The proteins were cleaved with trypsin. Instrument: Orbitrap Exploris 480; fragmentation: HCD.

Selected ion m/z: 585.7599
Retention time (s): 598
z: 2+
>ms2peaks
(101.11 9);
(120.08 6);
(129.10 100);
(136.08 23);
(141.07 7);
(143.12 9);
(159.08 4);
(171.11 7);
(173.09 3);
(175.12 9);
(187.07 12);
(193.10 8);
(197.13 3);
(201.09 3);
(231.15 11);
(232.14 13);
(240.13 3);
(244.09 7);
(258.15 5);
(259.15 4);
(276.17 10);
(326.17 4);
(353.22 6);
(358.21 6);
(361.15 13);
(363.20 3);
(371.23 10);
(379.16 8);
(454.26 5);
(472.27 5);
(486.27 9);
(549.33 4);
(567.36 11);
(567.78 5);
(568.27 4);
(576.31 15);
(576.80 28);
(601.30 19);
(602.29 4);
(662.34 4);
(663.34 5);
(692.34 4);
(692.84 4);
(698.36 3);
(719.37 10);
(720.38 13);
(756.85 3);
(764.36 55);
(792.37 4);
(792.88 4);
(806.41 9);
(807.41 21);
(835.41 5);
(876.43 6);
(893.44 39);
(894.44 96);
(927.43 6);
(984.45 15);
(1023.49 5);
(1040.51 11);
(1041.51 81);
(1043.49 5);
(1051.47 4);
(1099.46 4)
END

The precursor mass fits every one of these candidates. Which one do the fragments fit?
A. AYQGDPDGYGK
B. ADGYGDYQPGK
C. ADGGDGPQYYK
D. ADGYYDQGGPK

D
Series b and y, matched ions: 1 for A, 6 for B, 7 for C and 9 for D.

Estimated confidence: 0.99
Peak annotations: imm. K 101.11 | y1-H2O 129.10 | imm. Y 136.08 | a2 159.08 | b2 187.07 | b3 244.09 | y4 358.21 | y5 486.27 | y6 601.30 | y7 764.36 | y8 927.43 | y9 984.45 | y10 1099.46